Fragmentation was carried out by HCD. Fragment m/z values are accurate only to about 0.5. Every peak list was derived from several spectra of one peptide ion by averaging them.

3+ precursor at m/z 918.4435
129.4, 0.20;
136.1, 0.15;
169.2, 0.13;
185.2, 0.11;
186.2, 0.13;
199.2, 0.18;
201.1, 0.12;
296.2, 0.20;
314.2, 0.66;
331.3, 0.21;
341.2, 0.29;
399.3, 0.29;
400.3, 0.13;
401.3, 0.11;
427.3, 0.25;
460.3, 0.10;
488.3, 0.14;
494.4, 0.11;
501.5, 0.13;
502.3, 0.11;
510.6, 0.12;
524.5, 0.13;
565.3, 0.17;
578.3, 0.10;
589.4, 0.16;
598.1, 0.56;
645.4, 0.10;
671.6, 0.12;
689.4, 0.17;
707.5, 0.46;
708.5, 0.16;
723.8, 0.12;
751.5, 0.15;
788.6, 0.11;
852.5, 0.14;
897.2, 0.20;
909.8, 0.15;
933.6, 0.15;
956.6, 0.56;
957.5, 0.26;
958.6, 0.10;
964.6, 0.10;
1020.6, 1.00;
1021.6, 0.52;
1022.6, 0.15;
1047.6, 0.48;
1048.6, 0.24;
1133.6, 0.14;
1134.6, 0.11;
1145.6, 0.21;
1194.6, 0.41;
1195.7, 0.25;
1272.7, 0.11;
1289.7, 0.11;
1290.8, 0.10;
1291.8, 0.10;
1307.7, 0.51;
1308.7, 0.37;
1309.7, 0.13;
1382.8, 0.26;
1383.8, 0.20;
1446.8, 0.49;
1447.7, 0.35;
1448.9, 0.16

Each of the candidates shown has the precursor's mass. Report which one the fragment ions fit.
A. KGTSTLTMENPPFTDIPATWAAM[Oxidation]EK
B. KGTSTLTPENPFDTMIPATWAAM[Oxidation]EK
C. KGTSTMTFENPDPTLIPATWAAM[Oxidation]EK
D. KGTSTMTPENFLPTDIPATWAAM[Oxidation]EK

KGTSTMTPENFLPTDIPATWAAM[Oxidation]EK (D).

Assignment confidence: very high
What each peak is: b2-NH3 = 169.2, b2 = 186.2, y4 = 494.4, b10 2+ = 524.5, y5 = 565.3, a6 = 578.3, b11 2+ = 598.1, b12-H2O 2+ = 645.4, b7-H2O = 689.4, b7 = 707.5, b7 iso1 = 708.5, y6 = 751.5, y7 = 852.5, b9 = 933.6, y9 = 1020.6, y9 iso1 = 1021.6, b10 = 1047.6, b10 iso1 = 1048.6, y10 = 1133.6, y10 iso1 = 1134.6, b11 = 1194.6, b11 iso1 = 1195.7, b12-H2O = 1289.7, b12-H2O iso1 = 1290.8, b12 = 1307.7, b12 iso1 = 1308.7, y13 = 1446.8, y13 iso1 = 1447.7